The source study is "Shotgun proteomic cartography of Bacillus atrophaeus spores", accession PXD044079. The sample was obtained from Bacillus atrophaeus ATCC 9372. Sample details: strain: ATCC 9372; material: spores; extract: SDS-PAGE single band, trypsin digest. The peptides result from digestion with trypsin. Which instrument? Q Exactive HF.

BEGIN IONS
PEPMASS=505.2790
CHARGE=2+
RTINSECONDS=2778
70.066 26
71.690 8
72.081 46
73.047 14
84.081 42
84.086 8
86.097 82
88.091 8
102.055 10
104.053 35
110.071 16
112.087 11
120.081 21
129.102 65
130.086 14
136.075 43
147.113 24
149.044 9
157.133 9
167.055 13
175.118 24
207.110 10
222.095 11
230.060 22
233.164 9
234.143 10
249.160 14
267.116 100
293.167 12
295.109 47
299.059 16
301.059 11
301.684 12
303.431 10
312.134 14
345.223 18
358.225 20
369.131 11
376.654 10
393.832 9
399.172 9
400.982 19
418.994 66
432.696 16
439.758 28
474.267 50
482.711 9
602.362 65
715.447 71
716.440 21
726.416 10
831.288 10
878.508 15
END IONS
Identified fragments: 267.116 = a2; 86.097 = imm L/I; 715.447 = y6; 602.362 = y5; 474.267 = y4; 295.109 = b2; 136.075 = imm Y; 84.081 = imm K-NH3; 104.053 = imm M; 439.758 = y7^2; 175.118 = y1; 358.225 = y6^2; 345.223 = y3; 878.508 = y7; 301.684 = y5^2; 293.167 = y5-NH3^2; 112.087 = imm R-NH3; 102.055 = imm E
Likeliest peptide: MYLKEIGR
Estimated confidence: very high
PTMs: none
Molecular formula: C45H76N12O12S
Error: +0.8 ppm
Matched intensity: 53%
Protein: RNA polymerase sigma factor SigA (sigA, A0ABM5LZD1)
Protein's organism: Bacillus atrophaeus
Stretches of unproven order: I6-G7